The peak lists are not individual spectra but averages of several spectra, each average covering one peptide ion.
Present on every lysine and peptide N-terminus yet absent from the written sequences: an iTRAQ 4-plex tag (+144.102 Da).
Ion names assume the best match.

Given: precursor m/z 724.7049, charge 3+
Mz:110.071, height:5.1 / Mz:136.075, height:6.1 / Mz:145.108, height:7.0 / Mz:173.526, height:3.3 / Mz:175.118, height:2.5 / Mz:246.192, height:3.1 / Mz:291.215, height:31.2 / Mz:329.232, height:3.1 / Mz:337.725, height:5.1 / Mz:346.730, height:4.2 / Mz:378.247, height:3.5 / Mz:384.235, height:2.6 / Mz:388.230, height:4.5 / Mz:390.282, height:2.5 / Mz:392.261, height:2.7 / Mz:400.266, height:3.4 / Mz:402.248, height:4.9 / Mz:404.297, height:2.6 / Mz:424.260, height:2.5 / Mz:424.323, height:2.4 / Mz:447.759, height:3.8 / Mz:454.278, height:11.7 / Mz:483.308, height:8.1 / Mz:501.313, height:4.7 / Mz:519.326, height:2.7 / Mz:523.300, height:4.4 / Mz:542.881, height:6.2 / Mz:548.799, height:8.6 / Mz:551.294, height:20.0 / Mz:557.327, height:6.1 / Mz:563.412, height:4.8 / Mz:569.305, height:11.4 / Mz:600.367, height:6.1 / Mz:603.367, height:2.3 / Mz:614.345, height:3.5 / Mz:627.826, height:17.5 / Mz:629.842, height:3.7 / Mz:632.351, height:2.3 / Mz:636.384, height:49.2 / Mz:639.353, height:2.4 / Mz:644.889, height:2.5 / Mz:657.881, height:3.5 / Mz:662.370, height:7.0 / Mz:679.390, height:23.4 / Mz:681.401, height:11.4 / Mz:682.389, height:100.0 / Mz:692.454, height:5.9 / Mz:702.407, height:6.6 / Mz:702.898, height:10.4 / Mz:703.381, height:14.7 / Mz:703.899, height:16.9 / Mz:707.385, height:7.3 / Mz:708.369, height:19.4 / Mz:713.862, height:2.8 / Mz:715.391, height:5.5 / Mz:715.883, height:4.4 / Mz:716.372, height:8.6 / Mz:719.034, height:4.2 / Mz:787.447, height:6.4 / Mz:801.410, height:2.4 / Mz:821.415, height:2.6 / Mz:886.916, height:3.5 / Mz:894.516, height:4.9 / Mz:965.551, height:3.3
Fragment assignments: 291.215 [y1]; 563.412 [y2]; 692.454 [y3]; 346.730 [y3 2+]; 894.516 [y5]; 447.759 [y5 2+]; 965.551 [y6]; 548.799 [y7 2+]; 713.862 [y10 2+]; 886.916 [y13 2+]; 329.232 [b2]; 400.266 [b3]; 501.313 [b4]; 632.351 [b5]; 337.725 [y3-H2O 2+]; 483.308 [b4-H2O]; 614.345 [b5-H2O]; 719.034 [parent-NH3 3+]; 145.108 [whole tag]
Candidate peptides:
* ALATMNSQDMASDEKK	99%
Modifications: only the fixed ones
Elemental formula: C81[13C]9H154N23[15N]3O31S2
Calculated monoisotopic mass: 2171.0928 Da
Intensity explained: 20%
Bond coverage: 11 of 15
Order taken from the database: A1-L2, S7-D9, S12-D13

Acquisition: The sample was obtained from Plasmodium falciparum. Fragmentation | HCD.